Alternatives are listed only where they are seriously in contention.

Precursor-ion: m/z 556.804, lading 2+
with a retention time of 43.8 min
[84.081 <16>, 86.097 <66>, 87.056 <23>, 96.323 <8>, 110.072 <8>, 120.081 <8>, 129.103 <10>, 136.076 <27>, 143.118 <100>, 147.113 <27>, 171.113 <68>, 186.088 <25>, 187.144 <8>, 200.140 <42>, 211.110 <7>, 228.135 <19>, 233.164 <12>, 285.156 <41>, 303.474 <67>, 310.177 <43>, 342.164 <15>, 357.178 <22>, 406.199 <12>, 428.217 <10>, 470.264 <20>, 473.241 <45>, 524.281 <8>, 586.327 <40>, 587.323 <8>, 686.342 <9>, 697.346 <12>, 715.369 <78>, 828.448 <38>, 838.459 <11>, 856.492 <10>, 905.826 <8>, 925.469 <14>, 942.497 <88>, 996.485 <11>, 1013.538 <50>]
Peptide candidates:
* VANIELYYK [confident]
Modifications: none
Source protein: Clathrin heavy chain (Chc, P29742)
Species: Drosophila melanogaster
Measured neutral mass: 1111.593 Da
Assignments:
[84.081 <16> imm K-NH3, 86.097 <66> imm L/I, 87.056 <23> imm N, 96.323 <8> ?, 110.072 <8> ?, 120.081 <8> ?, 129.103 <10> y1-H2O, 136.076 <27> imm Y, 143.118 <100> a2, 147.113 <27> y1, 171.113 <68> b2, 186.088 <25> AN internal, 187.144 <8> ?, 200.140 <42> NI-CO internal, 211.110 <7> ?, 228.135 <19> NI internal, 233.164 <12> ?, 285.156 <41> b3, 303.474 <67> ?, 310.177 <43> y2, 342.164 <15> ?, 357.178 <22> NIE internal, 406.199 <12> ELY internal, 428.217 <10> ANIE internal, 470.264 <20> NIEL internal, 473.241 <45> y3, 524.281 <8> ?, 586.327 <40> y4, 587.323 <8> ?, 686.342 <9> ?, 697.346 <12> ?, 715.369 <78> y5, 828.448 <38> y6, 838.459 <11> ?, 856.492 <10> ?, 905.826 <8> ?, 925.469 <14> y7-NH3, 942.497 <88> y7, 996.485 <11> ?, 1013.538 <50> y8]

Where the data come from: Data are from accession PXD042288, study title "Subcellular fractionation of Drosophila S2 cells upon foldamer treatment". Sample source (organism): Drosophila melanogaster. Recorded for this sample: material: cultured cells; medium: Schneider's Drosophila medium; time: 48 h. The protease here was trypsin. Instrument: Q Exactive HF (fragmentation by HCD).